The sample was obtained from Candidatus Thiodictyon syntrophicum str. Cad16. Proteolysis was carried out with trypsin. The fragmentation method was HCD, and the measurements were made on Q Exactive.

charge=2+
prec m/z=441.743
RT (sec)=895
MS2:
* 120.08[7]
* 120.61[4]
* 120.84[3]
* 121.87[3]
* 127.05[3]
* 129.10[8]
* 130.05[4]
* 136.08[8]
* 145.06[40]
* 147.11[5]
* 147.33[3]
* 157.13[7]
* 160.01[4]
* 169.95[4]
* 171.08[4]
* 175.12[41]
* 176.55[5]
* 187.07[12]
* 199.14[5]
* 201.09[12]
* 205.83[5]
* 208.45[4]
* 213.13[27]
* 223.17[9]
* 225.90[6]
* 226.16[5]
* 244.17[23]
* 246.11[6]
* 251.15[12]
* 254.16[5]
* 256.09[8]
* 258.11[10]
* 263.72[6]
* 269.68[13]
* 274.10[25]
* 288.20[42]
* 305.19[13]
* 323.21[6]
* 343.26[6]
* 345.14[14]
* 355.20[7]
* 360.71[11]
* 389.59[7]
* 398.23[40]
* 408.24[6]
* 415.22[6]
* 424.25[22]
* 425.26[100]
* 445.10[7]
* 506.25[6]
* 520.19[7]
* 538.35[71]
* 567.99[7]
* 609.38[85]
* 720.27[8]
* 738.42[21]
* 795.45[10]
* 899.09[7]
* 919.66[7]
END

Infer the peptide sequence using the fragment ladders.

Precursor m/z 441.743 at 2+ works out to 881.471 Da neutral mass.

y series, read from the C-terminus, beginning at water plus a proton (19.018):
y1 175.12: +156.10 = R
y2 288.20: +113.08 = L/I
y3 425.26: +137.06 = H
y4 538.35: +113.09 = L/I
y5 609.38: +71.03 = A
y6 738.42: +129.04 = E
y7 795.45: +57.03 = G
Difference between MH+ and the last y ion: 87.03 = S

Reading from the N-terminal end, the b series starts at a proton (1.007):
b2 145.06: +144.05 = a gap that could be G + S
b3 274.10: +129.04 = E
b4 345.14: +71.04 = A

Sequence matched: SGEALHLR (theoretical mass 881.472 Da). The ladders do not distinguish L from I.

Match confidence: 99%
Fragment matches: 425.26: y3, 609.38: y5, 538.35: y4, 288.20: y2, 175.12: y1, 398.23: y7++, 145.06: b2, 274.10: b3, 738.42: y6, 345.14: b4, 305.19: y5++, 269.68: y4++, 187.07: GE internal, 201.09: EA internal, 251.15: LH internal, 360.71: y6-H2O++, 795.45: y7, 258.11: GEA internal, 256.09: b3-H2O, 408.24: y3-NH3, 246.11: a3, 127.05: b2-H2O